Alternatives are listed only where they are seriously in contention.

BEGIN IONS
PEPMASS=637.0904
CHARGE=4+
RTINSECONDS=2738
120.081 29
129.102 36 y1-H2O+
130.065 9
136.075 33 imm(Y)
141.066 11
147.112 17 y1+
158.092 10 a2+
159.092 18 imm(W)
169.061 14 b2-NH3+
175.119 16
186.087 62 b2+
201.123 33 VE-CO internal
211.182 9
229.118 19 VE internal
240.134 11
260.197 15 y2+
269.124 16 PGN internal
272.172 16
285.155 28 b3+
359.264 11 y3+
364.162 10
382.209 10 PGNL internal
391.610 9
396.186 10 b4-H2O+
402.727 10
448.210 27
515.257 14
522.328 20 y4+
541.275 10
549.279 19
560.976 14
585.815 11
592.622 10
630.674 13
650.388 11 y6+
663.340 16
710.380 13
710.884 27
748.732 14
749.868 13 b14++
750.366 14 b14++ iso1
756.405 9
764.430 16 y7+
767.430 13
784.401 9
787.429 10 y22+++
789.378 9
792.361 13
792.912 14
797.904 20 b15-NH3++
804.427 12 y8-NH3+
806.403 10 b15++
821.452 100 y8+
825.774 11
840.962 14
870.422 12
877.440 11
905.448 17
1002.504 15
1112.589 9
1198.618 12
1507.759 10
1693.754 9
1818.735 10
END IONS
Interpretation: ANVESGKEWTKPGNLIGNGAYVLK
Chance of being right: 90%
Formula: C114H181N31O35
Calculated mass: 2544.3336 Da
Mass error: -0.4 ppm
Protein match: Periplasmic murein peptide-binding protein MppA (mppA, P77348)
Location: 192-215
Taxon: Escherichia coli
Stretches of unproven order: A1-N2, E4-N14, G19-A20

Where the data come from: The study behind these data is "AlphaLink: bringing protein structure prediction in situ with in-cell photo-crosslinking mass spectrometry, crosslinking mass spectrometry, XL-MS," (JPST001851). The biological source of the sample is Escherichia coli. Recorded for this sample: run type: fraction series; strain: K12; material: cells; treatment: photo-leucine labelling and in-cell UV crosslinking; dose: 0.75 mM photo-leucine; time: 22 h growth; medium: M9 minimal medium with 0.2% glucose; extract: membrane fraction, crosslinked peptides enriched by SCX and SEC; fraction: SCX20_SEC10. Protein cleavage by trypsin. The mass spectrometer used for acquisition was Orbitrap Fusion Lumos.